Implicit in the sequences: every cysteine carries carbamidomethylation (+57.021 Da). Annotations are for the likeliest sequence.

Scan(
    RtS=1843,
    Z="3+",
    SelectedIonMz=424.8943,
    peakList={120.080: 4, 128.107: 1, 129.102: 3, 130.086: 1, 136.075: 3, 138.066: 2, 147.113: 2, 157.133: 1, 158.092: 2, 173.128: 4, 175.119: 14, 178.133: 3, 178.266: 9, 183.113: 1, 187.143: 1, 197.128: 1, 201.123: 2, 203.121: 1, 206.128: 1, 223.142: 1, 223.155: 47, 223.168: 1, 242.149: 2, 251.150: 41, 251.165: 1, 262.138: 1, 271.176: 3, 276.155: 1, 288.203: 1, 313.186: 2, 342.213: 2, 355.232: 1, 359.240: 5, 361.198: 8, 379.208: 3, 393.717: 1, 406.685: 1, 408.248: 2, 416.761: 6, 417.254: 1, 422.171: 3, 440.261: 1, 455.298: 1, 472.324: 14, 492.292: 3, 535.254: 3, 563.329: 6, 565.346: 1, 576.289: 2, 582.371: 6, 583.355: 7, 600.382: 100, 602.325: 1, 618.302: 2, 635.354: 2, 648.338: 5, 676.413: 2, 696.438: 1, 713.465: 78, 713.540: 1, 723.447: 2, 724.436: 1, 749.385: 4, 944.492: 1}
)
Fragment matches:
- 136.075: Imm-Y
- 158.092: y1-NH3+
- 175.119: y1+
- 393.717: y6++
- 576.289: y4+
- 944.492: y8+
Sequence: AGSITGPLYTHR
Assignment confidence: speculative, 30%

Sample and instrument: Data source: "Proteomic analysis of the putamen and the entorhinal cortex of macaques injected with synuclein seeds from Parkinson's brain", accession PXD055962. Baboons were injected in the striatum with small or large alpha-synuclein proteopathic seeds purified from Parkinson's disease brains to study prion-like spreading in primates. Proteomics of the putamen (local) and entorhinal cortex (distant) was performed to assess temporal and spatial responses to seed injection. Sample details: organism: Papio (baboon). Protease used: trypsin. Fragmentation was carried out by HCD, with Orbitrap Fusion Lumos as the instrument.